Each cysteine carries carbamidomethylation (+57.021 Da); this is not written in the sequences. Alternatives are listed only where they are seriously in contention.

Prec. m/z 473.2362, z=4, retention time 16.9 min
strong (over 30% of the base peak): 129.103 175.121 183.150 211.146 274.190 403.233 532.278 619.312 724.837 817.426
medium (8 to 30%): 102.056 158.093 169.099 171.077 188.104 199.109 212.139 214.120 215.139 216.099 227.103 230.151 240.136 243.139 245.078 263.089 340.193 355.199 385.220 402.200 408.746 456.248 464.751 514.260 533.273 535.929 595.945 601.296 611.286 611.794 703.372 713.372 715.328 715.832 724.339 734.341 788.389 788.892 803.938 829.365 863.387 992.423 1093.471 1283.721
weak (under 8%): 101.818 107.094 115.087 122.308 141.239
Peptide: VNTKPEKTEEDSEEVR
Reliability: very strong, 99%
Formula: C77H128N22O33
Monoisotopic mass: 1888.9014 Da
Precursor mass error: +7.5 ppm
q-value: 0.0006
Source protein: Hsp90 co-chaperone Cdc37 (CDC37, Q16543)
Location: 129-144
Taxon: Homo sapiens
Neutral mass: 1888.916 Da
Order taken from the database: V1-N2, P5-E6
Interpreted peaks: 274.190 y2; 403.233 y3; 619.312 y5; 175.121 y1; 724.837 y12(2+) M+1; 532.278 y4; 724.339 y12(2+); 355.199 KPE internal; 1093.471 y9; 245.078 ED internal; 715.832 y12-NH3(2+); 734.341 y6; 992.423 y8; 863.387 y7; 212.139 TK-H2O internal; 102.056 immonium E; 715.328 y12-H2O(2+); 230.151 TK internal; 188.104 NT-CO internal; 216.099 NT internal; 456.248 TKPE internal; 385.220 y3-H2O; 227.103 PE internal; 214.120 b2; 514.260 y4-H2O; 788.892 y13(2+) M+1; 601.296 y5-H2O; 788.389 y13(2+); 158.093 y1-NH3; 611.286 y10(2+); 199.109 PE-CO internal

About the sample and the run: The specimen is from Homo sapiens. The sample: strain: RKO; material: cell lysate; health: colorectal cancer; treatment: glyceraldehyde 3-phosphate. Protein cleavage by trypsin. Spectra were recorded on Orbitrap Fusion Lumos using HCD fragmentation.